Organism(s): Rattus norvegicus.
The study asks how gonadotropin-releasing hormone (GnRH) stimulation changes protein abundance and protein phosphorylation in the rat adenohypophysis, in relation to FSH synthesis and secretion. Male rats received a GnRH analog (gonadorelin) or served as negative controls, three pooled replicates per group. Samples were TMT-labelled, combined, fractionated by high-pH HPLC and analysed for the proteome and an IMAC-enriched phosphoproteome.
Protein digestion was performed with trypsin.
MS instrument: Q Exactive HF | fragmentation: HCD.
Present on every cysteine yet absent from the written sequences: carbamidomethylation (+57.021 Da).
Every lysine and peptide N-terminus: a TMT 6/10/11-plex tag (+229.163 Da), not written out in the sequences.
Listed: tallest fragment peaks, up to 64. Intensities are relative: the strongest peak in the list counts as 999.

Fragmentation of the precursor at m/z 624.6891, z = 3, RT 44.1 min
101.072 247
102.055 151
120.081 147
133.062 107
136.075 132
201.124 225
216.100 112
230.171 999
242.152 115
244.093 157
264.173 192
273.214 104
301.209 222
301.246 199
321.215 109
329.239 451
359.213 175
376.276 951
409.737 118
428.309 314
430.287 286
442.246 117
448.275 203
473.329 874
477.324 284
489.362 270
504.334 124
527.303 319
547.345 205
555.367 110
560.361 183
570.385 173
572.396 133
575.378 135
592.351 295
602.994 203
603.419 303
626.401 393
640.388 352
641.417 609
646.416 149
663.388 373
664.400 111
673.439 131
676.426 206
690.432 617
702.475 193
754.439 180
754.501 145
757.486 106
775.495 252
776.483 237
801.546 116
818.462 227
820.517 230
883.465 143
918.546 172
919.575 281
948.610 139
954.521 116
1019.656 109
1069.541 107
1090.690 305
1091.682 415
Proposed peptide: EPALNEAN(+0.98)LSNLK [near certain, 99%]
Molecular formula: C76[13C]8H140N18[15N]2O27 | Calculated mass: 1871.0406 Da | Matched intensity: 29% | Bonds covered: 10 of 12
Annotated peaks:
* 102.055 = imm. E
* 230.171 = intact tag
* 359.213 = b1
* 376.276 = y1
* 489.362 = y2
* 527.303 = b3
* 640.388 = b4
* 690.432 = y4
* 754.439 = b5
* 883.465 = b6
* 918.546 = y6
* 954.521 = b7
* 1069.541 = b8